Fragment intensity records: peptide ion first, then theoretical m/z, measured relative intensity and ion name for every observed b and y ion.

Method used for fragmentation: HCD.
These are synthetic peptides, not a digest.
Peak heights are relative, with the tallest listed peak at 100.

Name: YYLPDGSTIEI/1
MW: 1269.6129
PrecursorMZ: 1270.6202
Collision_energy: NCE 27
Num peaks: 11
327.134 7 b2
440.218 3 b3
619.330 1 y6
652.298 3 b5
709.319 4 b6
796.351 7 b7
831.409 100 y8
897.399 14 b8
944.494 26 y9
1010.483 19 b9
1139.526 15 b10

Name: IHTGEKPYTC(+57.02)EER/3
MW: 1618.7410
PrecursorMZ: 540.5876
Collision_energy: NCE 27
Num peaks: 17
175.119 3 y1
251.150 45 b2
304.162 7 y2
352.198 6 b3
463.740 2 b8^2
477.703 12 y7^2
538.262 2 b5
541.750 6 y8^2
593.235 5 y4
634.782 14 y10^2
658.801 1 b11^2
666.357 2 b6
685.306 100 y11^2
694.282 7 y5
753.836 4 y12^2
857.346 3 y6
954.399 16 y7

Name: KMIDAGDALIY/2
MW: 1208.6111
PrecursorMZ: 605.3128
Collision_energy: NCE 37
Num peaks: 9
182.081 61 y1
295.165 24 y2
373.227 15 b3
488.254 10 b4
559.291 9 b5
616.312 12 b6
731.339 42 b7
802.376 100 b8
915.460 80 b9

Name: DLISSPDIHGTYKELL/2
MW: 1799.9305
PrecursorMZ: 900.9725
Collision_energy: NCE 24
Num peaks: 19
229.118 67 b2
342.202 47 b3
429.234 13 b4
502.324 7 y4
643.343 27 y11^2
686.859 20 y12^2
730.375 47 y13^2
778.883 67 b14^2
786.917 40 y14^2
823.456 20 y7
835.425 100 b15^2
843.459 20 y15^2
960.515 20 y8
978.489 13 b9
1073.599 13 y9
1136.558 7 b11
1285.679 33 y11
1372.711 7 y12
1459.743 13 y13

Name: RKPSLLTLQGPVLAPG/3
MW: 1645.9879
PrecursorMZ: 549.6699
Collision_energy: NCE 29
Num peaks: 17
173.092 100 y2
244.129 8 y3
285.203 2 b2
455.298 2 b8^2
519.327 5 b9^2
547.838 15 b10^2
582.372 3 b5
596.364 6 b11^2
645.898 56 b12^2
695.456 3 b6
702.440 25 b13^2
737.959 23 b14^2
796.504 2 b7
909.588 3 b8
1037.647 6 b9
1094.668 6 b10
1290.789 1 b12

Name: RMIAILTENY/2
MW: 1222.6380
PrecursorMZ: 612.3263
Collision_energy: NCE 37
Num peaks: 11
182.081 48 y1
288.149 2 b2
296.124 13 y2
400.247 5 b7^2
401.233 9 b3
472.270 44 b4
585.354 100 b5
698.438 58 b6
799.486 21 b7
928.528 42 b8
1042.571 13 b9

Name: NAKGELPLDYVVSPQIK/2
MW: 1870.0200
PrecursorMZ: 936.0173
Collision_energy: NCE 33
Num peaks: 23
147.113 8 y1
186.087 8 b2
260.197 12 y2
314.182 4 b3
371.204 8 b4
388.255 2 y3
485.308 72 y4
500.246 30 b5
572.340 40 y5
600.817 4 b11^2
613.330 44 b6
671.409 20 y6
770.477 8 y7
843.477 20 y15^2
933.540 20 y8
938.494 8 b9
1048.567 10 y9
1101.557 2 b10
1161.651 2 y10
1258.704 100 y11
1299.694 4 b12
1371.788 14 y12
1557.852 20 y14

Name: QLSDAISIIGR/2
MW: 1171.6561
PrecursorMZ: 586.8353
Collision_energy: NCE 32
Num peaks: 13
175.119 7 y1
232.140 15 y2
242.150 15 b2
329.182 3 b3
345.224 16 y3
458.309 13 y4
515.246 2 b5
545.341 88 y5
658.425 43 y6
729.462 37 y7
844.489 22 y8
931.521 100 y9
1044.605 9 y10

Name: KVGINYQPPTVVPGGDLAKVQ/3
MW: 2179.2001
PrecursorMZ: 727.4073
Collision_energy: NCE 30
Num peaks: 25
147.076 9 y1
228.171 2 b2
246.145 7 y2
374.240 7 y3
398.276 4 b4
402.224 2 b7^2
442.745 100 y9^2
445.277 8 y4
450.751 4 b8^2
492.280 8 y10^2
549.801 6 b10^2
558.361 5 y5
599.335 7 b11^2
648.869 3 b12^2
673.388 3 y6
689.390 9 y14^2
730.409 7 y7
787.431 17 y8
803.441 40 b7
884.484 88 y9
900.494 6 b8
983.552 4 y10
1098.594 9 b10
1197.663 17 b11
1296.731 23 b12

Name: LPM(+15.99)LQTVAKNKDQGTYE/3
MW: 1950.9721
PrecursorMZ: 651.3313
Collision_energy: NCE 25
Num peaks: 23
148.060 65 y1
211.144 24 b2
311.124 65 y2
358.180 12 b3
471.264 6 b4
541.759 12 y9^2
577.278 18 y10^2
597.251 12 y5
599.322 12 b5
677.336 12 y12^2
678.371 18 b12^2
700.370 18 b6
741.365 29 y13^2
742.401 12 b13^2
797.907 35 y14^2
799.438 12 b7
821.435 47 b15^2
870.475 6 b8
871.425 100 y15^2
902.967 24 b16^2
919.951 76 y16^2
954.416 24 y8
1153.548 6 y10

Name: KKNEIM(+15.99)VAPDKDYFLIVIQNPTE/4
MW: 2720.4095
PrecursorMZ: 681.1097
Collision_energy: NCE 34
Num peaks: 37
129.102 35 b2^2
148.060 49 y1
186.124 1 b3^2
249.108 38 y2
257.197 4 b2
307.187 1 b5^2
346.161 100 y3
371.240 2 b3
380.705 6 b6^2
430.239 9 b7^2
460.204 16 y4
465.758 22 b8^2
500.283 5 b4
516.929 2 b13^3
565.952 9 b14^3
571.797 1 b10^2
588.262 2 y5
603.647 17 b15^3
613.367 8 b5
635.845 1 b11^2
641.341 12 b16^3
674.364 5 b17^3
693.358 7 b12^2
760.402 6 b6
774.890 10 b13^2
792.759 2 b20^3
800.415 2 y7
848.424 28 b14^2
859.471 13 b7
896.462 5 y15^2
904.966 52 b15^2
913.499 3 y8
930.508 22 b8
961.508 43 b16^2
1011.042 26 b17^2
1067.584 7 b18^2
1142.587 2 b10